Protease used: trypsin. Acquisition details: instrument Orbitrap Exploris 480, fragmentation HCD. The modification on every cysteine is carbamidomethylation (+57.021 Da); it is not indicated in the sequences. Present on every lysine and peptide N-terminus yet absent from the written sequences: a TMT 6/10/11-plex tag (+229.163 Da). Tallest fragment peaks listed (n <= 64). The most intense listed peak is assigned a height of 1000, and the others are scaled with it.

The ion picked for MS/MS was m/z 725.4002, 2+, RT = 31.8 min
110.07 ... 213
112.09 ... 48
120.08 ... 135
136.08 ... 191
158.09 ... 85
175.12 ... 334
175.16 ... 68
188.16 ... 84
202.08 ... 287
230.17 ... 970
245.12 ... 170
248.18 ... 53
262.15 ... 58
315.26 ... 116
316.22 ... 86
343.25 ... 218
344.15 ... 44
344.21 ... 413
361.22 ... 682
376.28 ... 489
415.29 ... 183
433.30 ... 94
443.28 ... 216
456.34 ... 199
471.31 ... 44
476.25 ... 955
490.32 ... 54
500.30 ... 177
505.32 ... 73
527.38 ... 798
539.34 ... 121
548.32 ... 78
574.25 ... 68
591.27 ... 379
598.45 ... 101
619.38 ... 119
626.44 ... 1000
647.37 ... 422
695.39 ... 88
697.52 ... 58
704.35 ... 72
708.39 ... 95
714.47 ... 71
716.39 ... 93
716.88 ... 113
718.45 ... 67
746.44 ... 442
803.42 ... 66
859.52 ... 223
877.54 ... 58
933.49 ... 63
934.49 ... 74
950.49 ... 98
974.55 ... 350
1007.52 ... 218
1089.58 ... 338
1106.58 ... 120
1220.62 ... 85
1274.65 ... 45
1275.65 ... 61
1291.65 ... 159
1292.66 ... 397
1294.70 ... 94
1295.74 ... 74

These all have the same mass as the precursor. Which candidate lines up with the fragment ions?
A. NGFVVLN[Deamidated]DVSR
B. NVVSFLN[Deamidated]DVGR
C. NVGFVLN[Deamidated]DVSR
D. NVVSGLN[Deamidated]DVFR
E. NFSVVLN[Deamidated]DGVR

Which one? C, NVGFVLN[Deamidated]DVSR.

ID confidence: almost certain, 99%
Marked peaks:
175.12  y(1)
262.15  y(2)
361.22  y(3)
476.25  y(4)
591.27  y(5)
704.35  y(6)
803.42  y(7)
950.49  y(8)
1007.52  y(9)
1106.58  y(10)
344.21  b(1)
443.28  b(2)
500.30  b(3)
647.37  b(4)
746.44  b(5)
859.52  b(6)
974.55  b(7)
1089.58  b(8)
158.09  y(1)-NH3
245.12  y(2)-NH3
574.25  y(5)-NH3
316.22  a(1)
415.29  a(2)
619.38  a(4)
718.45  a(5)
716.39  parent-H2O 2+
716.88  parent-NH3 2+
344.15  LN[Deamidated]D internal
112.09  R-NH3 immonium
120.08  F immonium
230.17  whole tag